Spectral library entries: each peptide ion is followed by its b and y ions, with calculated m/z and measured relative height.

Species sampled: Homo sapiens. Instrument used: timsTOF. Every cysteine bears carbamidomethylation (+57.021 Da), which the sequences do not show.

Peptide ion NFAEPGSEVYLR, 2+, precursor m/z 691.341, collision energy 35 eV
262.119	11	b2+
288.203	11	y2+
333.156	63	b3+
451.266	5	y3+
462.198	20	b4+
550.335	15	y4+
559.251	13	b5+
679.377	10	y5+
766.409	10	y6+
823.431	16	y7+
920.484	100	y8+
1049.526	8	y9+
1120.563	10	y10+
1267.632	6	y11+

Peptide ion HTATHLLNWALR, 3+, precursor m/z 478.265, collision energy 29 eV
274.632	21	b5++
288.203	21	y2+
331.174	29	b6++
359.240	23	y3+
411.199	34	b4+
511.798	23	y8++
545.319	49	y4+
548.258	36	b5+
648.365	27	y11++
659.362	60	y5+
661.342	20	b6+
772.446	100	y6+
885.531	28	y7+
1022.589	18	y8+
1123.637	19	y9+

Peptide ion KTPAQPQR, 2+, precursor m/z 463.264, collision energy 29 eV
230.150	90	b2+
400.230	62	y3+
528.289	90	y4+
599.326	47	y5+
696.379	94	y6+
797.426	100	y7+

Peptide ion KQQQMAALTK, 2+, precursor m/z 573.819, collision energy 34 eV
248.160	38	y2+
361.245	63	y3+
385.219	41	b3+
503.319	65	y5+
513.278	38	b4+
634.359	100	y6+
644.318	74	b5+
715.356	21	b6+
762.418	74	y7+
786.393	34	b7+
890.476	86	y8+
899.477	57	b8+
1000.524	38	b9+
1018.535	45	y9+

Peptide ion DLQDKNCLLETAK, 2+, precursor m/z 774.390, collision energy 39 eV
229.118	25	b2+
319.198	42	y3+
357.177	72	b3+
448.240	89	y4+
472.204	52	b4+
561.324	85	y5+
600.299	64	b5+
674.408	25	y6+
714.342	100	b6+
834.439	93	y7+
874.372	57	b7+
948.482	38	y8+
987.456	34	b8+
1076.577	52	y9+
1191.604	10	y10+
1229.583	17	b10+
1319.662	51	y11+

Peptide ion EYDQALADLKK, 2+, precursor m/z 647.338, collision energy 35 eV
275.208	17	y2+
293.113	17	b2+
388.292	53	y3+
408.140	19	b3+
503.319	34	y4+
536.199	24	b4+
574.356	100	y5+
607.236	22	b5+
687.440	60	y6+
720.320	42	b6+
758.477	79	y7+
886.536	33	y8+
906.384	27	b8+
1001.563	15	y9+
1147.563	17	b10+

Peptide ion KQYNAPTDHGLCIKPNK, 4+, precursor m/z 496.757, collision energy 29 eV
261.156	24	y2+
358.208	67	y3+
420.224	15	b3+
486.303	53	y4+
534.267	47	b4+
591.308	100	y10++
605.304	36	b5+
759.418	36	y6+
803.405	17	b7+
929.524	39	y8+

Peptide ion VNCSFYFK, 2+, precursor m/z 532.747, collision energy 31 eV
294.181	72	y2+
457.245	72	y3+
604.313	68	y4+
691.345	86	y5+
851.376	50	y6+
965.419	100	y7+